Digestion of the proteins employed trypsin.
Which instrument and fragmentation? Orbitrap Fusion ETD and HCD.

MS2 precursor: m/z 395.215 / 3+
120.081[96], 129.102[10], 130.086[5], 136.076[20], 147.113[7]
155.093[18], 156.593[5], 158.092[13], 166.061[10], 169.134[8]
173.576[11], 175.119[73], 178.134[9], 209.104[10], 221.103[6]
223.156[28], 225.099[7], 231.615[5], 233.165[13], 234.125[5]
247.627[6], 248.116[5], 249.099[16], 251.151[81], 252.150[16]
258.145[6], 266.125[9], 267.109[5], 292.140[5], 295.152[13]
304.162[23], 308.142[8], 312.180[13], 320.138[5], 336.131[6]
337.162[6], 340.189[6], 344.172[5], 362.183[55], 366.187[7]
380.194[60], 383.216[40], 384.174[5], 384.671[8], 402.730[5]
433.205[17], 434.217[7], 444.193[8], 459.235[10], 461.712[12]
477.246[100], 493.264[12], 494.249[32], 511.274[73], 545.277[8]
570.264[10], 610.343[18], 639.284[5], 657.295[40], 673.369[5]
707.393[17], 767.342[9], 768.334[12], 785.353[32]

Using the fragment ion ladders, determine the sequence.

The precursor sits at m/z 395.215 with charge 3+, so the neutral mass is 1182.623 Da.

y series, C-terminal residue first, counted from water plus a proton (19.018):
y1 175.119: +156.101 = R
y2 312.180: +137.061 = H
y3 383.216: +71.036 = A
y4 511.274: +128.058 = Q
y5 610.343: +99.069 = V
y6 707.393: +97.050 = P
The last y ion falls 476.24 short of MH+, which corresponds to a gap that this step does not resolve

b series, read from the N-terminus, starting from a proton (1.007):
b2 251.151: +250.144 = perhaps H + L/I (order unknown)
b3 380.194: +129.043 = E
b4 477.246: +97.052 = P
b6 673.369: +196.123 = perhaps P + V (order unknown)

These steps get as far as [250.144 Da]EPPVQAHR, leaving the gaps open.

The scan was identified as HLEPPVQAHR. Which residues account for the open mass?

250.144: HL, 250.143 by calculation
Total: 1182.626 Da calculated, 1182.623 Da from the precursor.

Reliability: almost certain, 99%
Assignments: y2++ at 156.593; y1-NH3 at 158.092; y1 at 175.119; int. AH at 209.104; a2 at 223.156; y4-NH3++ at 247.627; b2 at 251.151; y2-NH3 at 295.152; y2 at 312.180; int. QAH at 337.162; int. LEP at 340.189; b3-H2O at 362.183; y3-NH3 at 366.187; b3 at 380.194; y3 at 383.216; y7++ at 402.730; b4-H2O at 459.235; b4 at 477.246; y4-H2O at 493.264; y4-NH3 at 494.249; y4 at 511.274; y5 at 610.343; b6 at 673.369; y6 at 707.393